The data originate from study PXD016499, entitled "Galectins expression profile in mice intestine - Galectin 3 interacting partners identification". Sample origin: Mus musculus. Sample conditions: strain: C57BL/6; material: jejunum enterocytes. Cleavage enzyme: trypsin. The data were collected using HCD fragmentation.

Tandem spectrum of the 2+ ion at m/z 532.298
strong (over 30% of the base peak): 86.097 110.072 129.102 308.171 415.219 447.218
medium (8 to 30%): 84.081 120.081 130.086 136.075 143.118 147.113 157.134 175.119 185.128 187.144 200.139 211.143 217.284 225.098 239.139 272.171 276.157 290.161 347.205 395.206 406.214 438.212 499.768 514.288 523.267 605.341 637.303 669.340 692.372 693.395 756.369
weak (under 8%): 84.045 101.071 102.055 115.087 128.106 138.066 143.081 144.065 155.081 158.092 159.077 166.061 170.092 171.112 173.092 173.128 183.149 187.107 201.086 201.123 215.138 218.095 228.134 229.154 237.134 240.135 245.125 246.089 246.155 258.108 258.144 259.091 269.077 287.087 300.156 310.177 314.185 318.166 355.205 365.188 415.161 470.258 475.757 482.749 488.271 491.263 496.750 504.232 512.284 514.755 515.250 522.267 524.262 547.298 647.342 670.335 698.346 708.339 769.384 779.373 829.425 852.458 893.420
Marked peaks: 84.045 imm Q-NH3 | 84.081 imm K-NH3 | 86.097 imm L/I | 101.071 imm Q | 110.072 imm H | 129.102 y1-H2O | 130.086 y1-NH3 | 147.113 y1 | 157.134 a2 | 185.128 b2 | 200.139 y2-H2O | 201.123 y2-NH3 | 258.108 internal AAD | 290.161 y5-NH3++ | 347.205 y6++ | 355.205 y3 | 415.219 b8-NH3++ | 475.757 y9++ | 547.298 internal PLQHA | 693.395 y6 | 829.425 b8-NH3
Potential peptides:
* LAADPLQHAK (fairly high, 95%)
Calculated monoisotopic mass: 1062.5822 Da
Bond coverage: 5 of 9
Protein match: Nesprin-2 (Syne2, Q6ZWQ0)
Organism: Mus musculus
Observed mass: 1062.581 Da
Apparently also in the isolation window: AVHSFLM(ox)SR/2 at m/z 532.27, with 171.112 b2 | 175.119 y1 | 308.171 b3 | 395.206 b4 | 522.267 y4 | 669.340 y5 | 756.369 y6